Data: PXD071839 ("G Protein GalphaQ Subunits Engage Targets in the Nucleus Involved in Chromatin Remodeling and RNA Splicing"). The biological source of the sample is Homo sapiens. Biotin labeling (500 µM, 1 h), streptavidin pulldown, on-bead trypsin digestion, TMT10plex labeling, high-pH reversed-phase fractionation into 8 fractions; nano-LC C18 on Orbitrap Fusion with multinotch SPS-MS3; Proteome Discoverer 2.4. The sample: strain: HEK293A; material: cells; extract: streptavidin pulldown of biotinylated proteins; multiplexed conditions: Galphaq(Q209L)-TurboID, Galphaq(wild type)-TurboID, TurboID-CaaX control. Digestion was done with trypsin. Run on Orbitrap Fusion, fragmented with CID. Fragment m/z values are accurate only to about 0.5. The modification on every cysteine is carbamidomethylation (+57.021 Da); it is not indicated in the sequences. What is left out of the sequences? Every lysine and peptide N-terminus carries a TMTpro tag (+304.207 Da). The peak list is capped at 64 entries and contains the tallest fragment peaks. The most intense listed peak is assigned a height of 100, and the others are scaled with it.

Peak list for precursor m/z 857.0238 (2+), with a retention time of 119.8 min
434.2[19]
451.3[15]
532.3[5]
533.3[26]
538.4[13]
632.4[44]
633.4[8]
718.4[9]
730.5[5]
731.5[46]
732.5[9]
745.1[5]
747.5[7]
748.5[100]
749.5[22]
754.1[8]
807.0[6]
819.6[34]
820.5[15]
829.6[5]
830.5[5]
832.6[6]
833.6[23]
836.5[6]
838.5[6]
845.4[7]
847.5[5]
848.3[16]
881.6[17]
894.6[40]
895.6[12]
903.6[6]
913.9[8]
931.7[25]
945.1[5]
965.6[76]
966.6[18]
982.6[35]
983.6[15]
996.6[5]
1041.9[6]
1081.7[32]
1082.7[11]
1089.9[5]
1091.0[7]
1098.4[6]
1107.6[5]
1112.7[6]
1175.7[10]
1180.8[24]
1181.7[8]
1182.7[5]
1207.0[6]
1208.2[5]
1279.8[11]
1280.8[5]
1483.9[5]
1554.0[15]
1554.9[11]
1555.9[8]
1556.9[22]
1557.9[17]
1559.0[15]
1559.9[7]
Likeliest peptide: EVVVYAPLSK
Posterior probability: 0.99
PTMs: only the fixed ones | Formula: C68[13C]14H135N13[15N]4O21 | Precursor mass error: -2.3 ppm | Explained intensity: 67% | Bond coverage: 8 of 9 | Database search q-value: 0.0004 | Source protein: Lymphoid-specific helicase (HELLS, Q9NRZ9) | Position in protein: 465-474 | Species: Homo sapiens | Observed mass: 1712.033 Da
Assignments:
451.3	y1 +K
538.4	y2 +S
748.5	y4 +PL
819.6	y5 +A
982.6	y6 +Y
1081.7	y7 +V
1180.8	y8 +V
1279.8	y9 +V
434.2	b1 +E
533.3	b2 +V
632.4	b3 +V
731.5	b4 +V
894.6	b5 +Y
965.6	b6 +A
1175.7	b8 +PL
730.5	y4-H2O
848.3	precursor-H2O(2+)
732.5	b4+i
749.5	y4+i
820.5	y5+i
895.6	b5+i
966.6	b6+i
983.6	y6+i
1082.7	y7+i
1181.7	y8+i
1280.8	y9+i